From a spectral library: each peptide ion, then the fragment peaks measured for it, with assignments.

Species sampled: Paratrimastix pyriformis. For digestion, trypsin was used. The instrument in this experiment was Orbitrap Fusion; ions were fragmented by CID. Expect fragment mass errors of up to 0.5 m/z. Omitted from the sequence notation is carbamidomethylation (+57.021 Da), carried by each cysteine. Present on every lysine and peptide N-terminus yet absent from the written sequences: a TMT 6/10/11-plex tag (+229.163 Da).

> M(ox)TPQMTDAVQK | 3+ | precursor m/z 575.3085
230.2 [3.1]
252.7 [4.0] = y2++
302.3 [2.6] = y3++
337.9 [2.4]
343.3 [2.5]
352.1 [2.3]
376.2 [30.3] = y1
377.2 [5.5]
417.9 [5.2]
425.7 [2.1]
442.2 [8.0]
445.9 [2.2] = y6++
460.0 [1.8]
467.9 [2.0]
468.5 [8.0] = b6++
478.4 [3.1]
487.3 [4.4] = y2-NH3
503.5 [3.9]
504.2 [63.5] = y2
505.2 [15.2] = y2 M+1
506.2 [2.0]
507.2 [4.0]
511.5 [2.0]
516.8 [8.4] = b7-H2O++
526.0 [22.5] = b7++
536.2 [2.1]
543.5 [11.2]
544.8 [2.1]
545.5 [1.9]
552.4 [5.6]
554.3 [3.5]
555.3 [2.5]
557.3 [1.8]
558.1 [2.5]
559.3 [4.0]
560.3 [1.8]
561.5 [74.3] = b8++
563.7 [12.5]
564.6 [4.7]
566.3 [2.6] = y8-H2O++
567.1 [4.5]
569.5 [9.0] = parent-H2O+++
587.6 [3.9]
588.6 [1.9]
597.6 [1.8]
601.6 [2.7]
602.4 [4.8]
603.3 [9.8] = y3
604.2 [5.0] = y3 M+1
611.1 [100.0] = b9++
612.8 [2.0]
615.3 [2.1]
674.7 [9.6] = b10++ or y10++
703.3 [5.8] = b4
712.3 [2.3]
740.2 [4.6]
784.4 [1.8]
785.3 [2.9]
834.1 [3.1]
835.1 [3.1]
1050.5 [1.8] = b7
1121.7 [3.3]
1122.5 [2.6]
1220.9 [2.1]
Assignment confidence: 99%